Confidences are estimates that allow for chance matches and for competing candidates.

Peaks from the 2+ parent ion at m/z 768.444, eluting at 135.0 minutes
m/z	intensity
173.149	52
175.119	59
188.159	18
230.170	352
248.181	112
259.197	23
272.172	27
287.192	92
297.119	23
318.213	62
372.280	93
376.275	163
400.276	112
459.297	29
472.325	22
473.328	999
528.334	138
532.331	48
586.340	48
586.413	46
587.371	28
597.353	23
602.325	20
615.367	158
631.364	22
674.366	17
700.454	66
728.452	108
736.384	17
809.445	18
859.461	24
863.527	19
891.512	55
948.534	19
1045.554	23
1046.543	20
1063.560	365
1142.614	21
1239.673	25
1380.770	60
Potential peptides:
#1 (tmt)-GIQSLYGDPK(tmt), 99%
Explained intensity: 79%; Measured neutral mass: 1534.873 Da; Residues the ladder does not order: none
What each peak is:
- intact tag, 230.17
- a_1+, 259.20
- b_1+, 287.19
- a_2+, 372.28
- y_1+, 376.28
- b_2+, 400.28
- y_2+, 473.33
- b_3+, 528.33
- a_4+, 587.37
- b_4-H2O+, 597.35
- b_4+, 615.37
- a_5+, 700.45
- b_5+, 728.45
- b_6+, 891.51
- b_7+, 948.53
- b_8-H2O+, 1045.55
- b_8-NH3+, 1046.54
- b_8+, 1063.56
- b_9-H2O+, 1142.61

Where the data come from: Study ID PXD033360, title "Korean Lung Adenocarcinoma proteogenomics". Source species: Homo sapiens. Recorded for this sample: material: lung tissue; clinical group: never-smoker lung adenocarcinoma without EGFR or ALK alteration; extract: tryptic peptides, high-pH reversed-phase fraction, global proteome; fraction: 7. The enzyme used for digestion was trypsin. How were the spectra acquired? On Q Exactive, using HCD.